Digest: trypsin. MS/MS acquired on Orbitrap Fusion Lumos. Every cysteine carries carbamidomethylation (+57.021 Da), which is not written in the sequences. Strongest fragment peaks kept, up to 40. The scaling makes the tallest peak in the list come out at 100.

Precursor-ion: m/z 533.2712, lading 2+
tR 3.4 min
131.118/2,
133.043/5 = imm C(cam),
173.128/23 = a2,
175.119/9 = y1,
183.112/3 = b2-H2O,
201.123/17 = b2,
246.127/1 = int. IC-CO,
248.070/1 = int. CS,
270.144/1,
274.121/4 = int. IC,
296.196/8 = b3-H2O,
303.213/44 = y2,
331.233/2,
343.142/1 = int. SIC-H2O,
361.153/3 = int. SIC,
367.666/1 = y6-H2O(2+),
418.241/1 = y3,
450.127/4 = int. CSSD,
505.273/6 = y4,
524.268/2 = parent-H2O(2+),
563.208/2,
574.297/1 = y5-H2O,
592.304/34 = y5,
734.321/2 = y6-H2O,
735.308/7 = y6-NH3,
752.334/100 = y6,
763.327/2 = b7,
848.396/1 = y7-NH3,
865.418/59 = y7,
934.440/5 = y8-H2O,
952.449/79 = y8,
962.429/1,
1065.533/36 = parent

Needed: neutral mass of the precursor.
1064.528 Da [(m/z − 1.00728) × 2].

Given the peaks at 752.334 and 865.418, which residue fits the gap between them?
Delta = 113.084; match: leucine or isoleucine (L/I) (residue mass 113.084).

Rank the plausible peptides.
ISICSSDKR
Reliability: almost certain, 99%

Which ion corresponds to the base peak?
The ion y6 gives the peak at m/z 752.334; it corresponds to the last 6 residues (CSSDKR), charge 1+.

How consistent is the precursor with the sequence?
Error -0.6 ppm vs. calculated m/z 533.2715.